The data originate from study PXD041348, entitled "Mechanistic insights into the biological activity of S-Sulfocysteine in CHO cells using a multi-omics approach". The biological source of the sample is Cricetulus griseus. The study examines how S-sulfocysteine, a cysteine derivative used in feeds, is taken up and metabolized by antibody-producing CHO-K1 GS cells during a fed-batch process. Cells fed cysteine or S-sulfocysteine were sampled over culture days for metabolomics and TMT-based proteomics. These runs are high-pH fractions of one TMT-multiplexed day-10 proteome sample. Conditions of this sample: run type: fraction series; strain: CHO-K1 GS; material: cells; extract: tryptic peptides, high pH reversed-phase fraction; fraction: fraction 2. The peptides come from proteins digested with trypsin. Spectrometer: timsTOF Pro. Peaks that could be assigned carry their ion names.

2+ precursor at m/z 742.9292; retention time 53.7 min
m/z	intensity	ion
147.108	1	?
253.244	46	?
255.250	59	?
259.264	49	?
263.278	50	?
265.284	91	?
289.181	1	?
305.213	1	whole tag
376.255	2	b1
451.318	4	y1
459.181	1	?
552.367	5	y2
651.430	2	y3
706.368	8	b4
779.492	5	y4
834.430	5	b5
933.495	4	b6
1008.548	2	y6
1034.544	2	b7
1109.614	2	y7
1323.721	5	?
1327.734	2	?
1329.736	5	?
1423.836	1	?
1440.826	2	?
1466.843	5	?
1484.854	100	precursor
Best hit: (tmtpro)-ATNDQVTK(tmtpro) [0.90]
Precursor mass error: -3.6 ppm | Cleavages seen: 6 of 7 | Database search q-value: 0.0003 | Neutral mass: 1483.844 Da | Specificity: one end was not made by the enzyme